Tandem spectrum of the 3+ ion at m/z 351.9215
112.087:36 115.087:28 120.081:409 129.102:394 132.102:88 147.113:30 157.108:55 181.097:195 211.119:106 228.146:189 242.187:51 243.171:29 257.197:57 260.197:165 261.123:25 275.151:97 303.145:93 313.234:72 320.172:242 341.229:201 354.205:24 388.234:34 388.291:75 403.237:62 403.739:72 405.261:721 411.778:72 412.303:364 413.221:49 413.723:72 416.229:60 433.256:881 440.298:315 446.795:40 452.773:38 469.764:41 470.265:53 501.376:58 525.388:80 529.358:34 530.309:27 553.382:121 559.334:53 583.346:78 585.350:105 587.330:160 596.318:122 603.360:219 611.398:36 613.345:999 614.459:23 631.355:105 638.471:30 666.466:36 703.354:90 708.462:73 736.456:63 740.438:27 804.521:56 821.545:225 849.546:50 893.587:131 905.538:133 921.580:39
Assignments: 412.303 a4; 440.298 b4; 341.229 b3; 228.146 b2; 260.197 y2; 553.382 b5; 211.119 b2-NH3; 132.102 y1; 525.388 a5; 388.291 y3; 313.234 a3; 501.376 y4; 242.187 y2-H2O; 666.466 b6; 112.087 immonium R-NH3; 638.471 a6; 243.171 y2-NH3; 614.459 y5
Call: ARLVLLKKL
Estimated confidence: 0.99
Molecular formula: C50H96N14O10; Calculated mass: 1052.7434 Da; Precursor error: -0.7 ppm; Matched intensity: 23%; From protein: Transcriptional repressor p66-beta (GATAD2B, Q8WXI9); Position in protein: 178-186; Species: Homo sapiens; Neutral mass: 1052.743 Da

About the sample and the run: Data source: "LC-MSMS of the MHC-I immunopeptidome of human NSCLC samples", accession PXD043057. Species of origin: Homo sapiens. Experimental condition: material: lung tumor tissue; clinical group: non-small cell lung carcinoma; extract: MHC class I immunoprecipitation (W6/32), eluted peptides. Sample preparation did not include digestion with a protease. MS instrument: orbitrap.